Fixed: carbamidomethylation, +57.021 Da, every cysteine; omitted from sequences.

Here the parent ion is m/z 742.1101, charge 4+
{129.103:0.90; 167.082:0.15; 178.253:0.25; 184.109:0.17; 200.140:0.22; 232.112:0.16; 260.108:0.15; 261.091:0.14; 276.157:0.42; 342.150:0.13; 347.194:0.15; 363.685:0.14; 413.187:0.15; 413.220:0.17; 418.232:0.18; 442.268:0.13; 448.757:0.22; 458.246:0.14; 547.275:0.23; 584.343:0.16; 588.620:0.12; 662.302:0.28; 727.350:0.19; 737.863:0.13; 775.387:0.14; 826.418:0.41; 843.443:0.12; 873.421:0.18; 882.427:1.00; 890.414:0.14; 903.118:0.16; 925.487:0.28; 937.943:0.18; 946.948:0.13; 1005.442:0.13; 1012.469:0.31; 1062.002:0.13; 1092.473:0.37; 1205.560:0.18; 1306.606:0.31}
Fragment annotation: 200.140 internal AK, 232.112 a2, 260.108 b2, 261.091 internal ME, 276.157 y2, 342.150 b3-NH3, 347.194 y3, 363.685 b7-H2O 2+, 413.187 b4-NH3, 413.220 b8-H2O 2+, 418.232 y4, 442.268 internal KDVV, 458.246 internal PTMK, 547.275 y5, 588.620 y16 3+, 662.302 y6, 727.350 b7-NH3, 737.863 parent-NH3 4+, 775.387 y7, 826.418 b8-NH3, 843.443 b8, 873.421 y16-H2O 2+, 882.427 y16 2+, 890.414 y8, 925.487 b9-NH3, 937.943 y17-H2O 2+, 946.948 y17 2+, 1005.442 y9, 1012.469 y18 2+, 1062.002 y19 2+, 1092.473 y10, 1205.560 y11, 1306.606 y12
Peptide call: QMVAAKDVVMEPTMKTLSDDLDEAAKE
Match confidence: 99%
Modifications: none
Theoretical neutral mass: 2964.4130 Da
Matched intensity: 78%
Species: Homo sapiens
Neutral mass: 2964.411 Da
Order not fixed by the main ion series: Q1-M2, V3-V8, P12-K15, K26-E27

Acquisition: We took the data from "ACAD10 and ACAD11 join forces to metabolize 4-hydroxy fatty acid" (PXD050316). The material is from Homo sapiens. The peptides come from proteins digested with Glu-C. Fragmentation: HCD; instrument: Orbitrap Fusion Lumos.